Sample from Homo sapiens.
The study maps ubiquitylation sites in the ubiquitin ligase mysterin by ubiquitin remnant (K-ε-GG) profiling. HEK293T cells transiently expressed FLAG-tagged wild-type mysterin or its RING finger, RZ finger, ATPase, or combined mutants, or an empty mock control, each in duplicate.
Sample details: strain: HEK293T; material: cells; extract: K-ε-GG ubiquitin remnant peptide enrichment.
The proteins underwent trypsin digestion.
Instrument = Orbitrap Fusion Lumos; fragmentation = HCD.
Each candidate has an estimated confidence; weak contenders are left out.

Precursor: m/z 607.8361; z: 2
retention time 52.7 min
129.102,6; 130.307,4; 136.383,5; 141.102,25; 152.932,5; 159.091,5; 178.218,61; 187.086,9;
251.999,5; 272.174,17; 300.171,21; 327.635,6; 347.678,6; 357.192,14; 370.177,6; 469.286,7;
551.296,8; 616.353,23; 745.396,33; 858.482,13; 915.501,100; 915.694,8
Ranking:
  LWGLEAQK(+114.04)R - 99%
Elemental formula: C54H87N17O15
Matched intensity: 60%
Cleavages seen: 5 of 8
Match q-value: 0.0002
Neutral mass: 1213.658 Da
Residues whose order the peaks leave open: A6-R9
Peak identities:
mz,ion
616.353,y4
745.396,y5
858.482,y6
915.501,y7
551.296,y8²⁺
300.171,b2
357.192,b3
272.174,a2
159.091,imm(W)